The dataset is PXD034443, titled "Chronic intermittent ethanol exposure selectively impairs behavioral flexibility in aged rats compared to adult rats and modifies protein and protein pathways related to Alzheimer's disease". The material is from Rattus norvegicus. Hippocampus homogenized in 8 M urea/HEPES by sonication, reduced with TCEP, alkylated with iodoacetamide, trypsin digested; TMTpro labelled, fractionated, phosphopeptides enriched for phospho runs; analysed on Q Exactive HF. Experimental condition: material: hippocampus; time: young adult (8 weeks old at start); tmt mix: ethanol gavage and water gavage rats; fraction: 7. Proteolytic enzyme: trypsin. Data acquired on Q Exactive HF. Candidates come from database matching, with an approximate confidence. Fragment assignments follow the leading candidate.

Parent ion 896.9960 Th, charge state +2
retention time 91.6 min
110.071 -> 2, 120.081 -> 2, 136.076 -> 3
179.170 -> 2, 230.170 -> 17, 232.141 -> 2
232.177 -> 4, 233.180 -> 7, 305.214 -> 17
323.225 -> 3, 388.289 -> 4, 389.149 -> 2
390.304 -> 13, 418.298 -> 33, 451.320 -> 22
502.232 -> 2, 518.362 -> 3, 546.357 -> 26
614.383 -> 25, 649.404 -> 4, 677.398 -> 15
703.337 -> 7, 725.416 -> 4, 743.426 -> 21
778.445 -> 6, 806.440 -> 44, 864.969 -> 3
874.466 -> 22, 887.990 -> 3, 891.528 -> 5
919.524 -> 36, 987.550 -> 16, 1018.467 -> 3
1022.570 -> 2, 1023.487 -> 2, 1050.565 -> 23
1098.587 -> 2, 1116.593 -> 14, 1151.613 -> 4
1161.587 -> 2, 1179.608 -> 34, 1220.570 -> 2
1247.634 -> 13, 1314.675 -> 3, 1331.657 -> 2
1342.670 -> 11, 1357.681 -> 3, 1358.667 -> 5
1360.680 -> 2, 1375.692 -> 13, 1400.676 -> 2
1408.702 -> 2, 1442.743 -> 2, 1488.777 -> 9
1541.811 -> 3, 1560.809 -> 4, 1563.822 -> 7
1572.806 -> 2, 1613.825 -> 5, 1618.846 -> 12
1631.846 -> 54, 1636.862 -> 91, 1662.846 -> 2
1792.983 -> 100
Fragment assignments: 451.320 y1 +K[TMTpro], 614.383 y2 +Y, 743.426 y3 +E, 874.466 y4 +M, 987.550 y5 +L, 1116.593 y6 +E, 1247.634 y7 +M, 1375.692 y8 +Q, 418.298 b1 +[TMTpro]-L, 546.357 b2 +Q, 677.398 b3 +M, 806.440 b4 +E, 919.524 b5 +L, 1050.565 b6 +M, 1179.608 b7 +E, 1342.670 b8 +Y, 725.416 y3-H2O, 1098.587 y6-H2O, 1357.681 y8-H2O, 1358.667 y8-NH3, 1161.587 b7-H2O, 390.304 a1, 518.362 a2, 649.404 a3, 778.445 a4, 891.528 a5, 1022.570 a6, 1151.613 a7, 1314.675 a8, 887.990 precursor-H2O++, 1792.983 precursor, 389.149 int. QME, 502.232 int. QMEL, 136.076 immonium Y, 305.214 whole tag
Putative peptide: [TMTpro]-LQMELMEYK[TMTpro]
Match confidence: high, 99%
Runners-up: none
Modifications: a TMTpro tag on the N-terminus and a TMTpro tag on K9
Theoretical neutral mass: 1791.9760 Da
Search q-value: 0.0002
Measured neutral mass: 1791.977 Da